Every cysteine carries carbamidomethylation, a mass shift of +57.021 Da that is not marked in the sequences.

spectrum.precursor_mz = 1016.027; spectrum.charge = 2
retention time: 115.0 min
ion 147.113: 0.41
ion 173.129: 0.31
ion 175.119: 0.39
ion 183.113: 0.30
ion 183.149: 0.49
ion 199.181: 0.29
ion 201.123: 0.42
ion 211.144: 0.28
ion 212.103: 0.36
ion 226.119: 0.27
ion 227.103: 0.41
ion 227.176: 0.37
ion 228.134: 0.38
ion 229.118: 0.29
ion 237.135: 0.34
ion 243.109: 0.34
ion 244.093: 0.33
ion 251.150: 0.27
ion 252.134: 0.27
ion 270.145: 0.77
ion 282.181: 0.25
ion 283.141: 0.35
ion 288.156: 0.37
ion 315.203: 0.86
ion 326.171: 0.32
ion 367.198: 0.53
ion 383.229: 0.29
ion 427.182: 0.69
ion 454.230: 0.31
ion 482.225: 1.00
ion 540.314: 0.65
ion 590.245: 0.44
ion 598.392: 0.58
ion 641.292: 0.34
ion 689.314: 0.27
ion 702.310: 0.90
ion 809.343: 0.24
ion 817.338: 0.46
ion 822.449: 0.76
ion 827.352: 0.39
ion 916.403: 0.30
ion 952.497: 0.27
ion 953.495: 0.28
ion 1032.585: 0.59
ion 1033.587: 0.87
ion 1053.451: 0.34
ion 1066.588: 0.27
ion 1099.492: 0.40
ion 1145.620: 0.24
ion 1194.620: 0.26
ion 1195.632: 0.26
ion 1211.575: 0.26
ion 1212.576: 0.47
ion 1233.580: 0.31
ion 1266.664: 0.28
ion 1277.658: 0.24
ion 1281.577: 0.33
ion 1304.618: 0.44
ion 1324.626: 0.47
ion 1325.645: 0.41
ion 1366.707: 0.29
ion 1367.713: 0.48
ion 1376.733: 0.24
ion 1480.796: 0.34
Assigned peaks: y1+ at 147.113, a2+ at 173.129, b2-H2O+ at 183.113, b2+ at 201.123, int VAG at 228.134, b3-H2O+ at 270.145, b3+ at 288.156, y3+ at 367.198, b4-H2O+ at 383.229, y4+ at 482.225, y6+ at 702.310, y7+ at 817.338, y8+ at 916.403, y11+ at 1233.580, y12+ at 1304.618
Peptide matches:
#1 LSSLLNVAGFIVDGYN[+0.9840]GYK (confidence 99%)
PTMs: deamidation on N16; Formula: C94H143N21O29; Intensity explained: 28%; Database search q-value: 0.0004; Source protein: Membrane protein (ACR79_13360, W8U6F6); Residues: 10-28; Organism: Staphylococcus aureus

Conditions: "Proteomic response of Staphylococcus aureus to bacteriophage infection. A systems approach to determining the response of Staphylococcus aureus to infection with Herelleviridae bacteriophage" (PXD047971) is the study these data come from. Sample: Staphylococcus aureus. The study asks how a phage-resistant clinical Staphylococcus aureus strain of sequence type 239 responds to infection with a Herelleviridae phage. Exponential cultures were either infected with phage vB_SauM-515A1 at MOI 10 or left uninfected for 30 min, in three biological replicates, and analysed by proteomics alongside transcriptomics. Conditions of this sample: strain: SA191REV (sequence type 239); material: cells; medium: LB. For digestion, trypsin was used. Spectra were acquired on Q Exactive HF.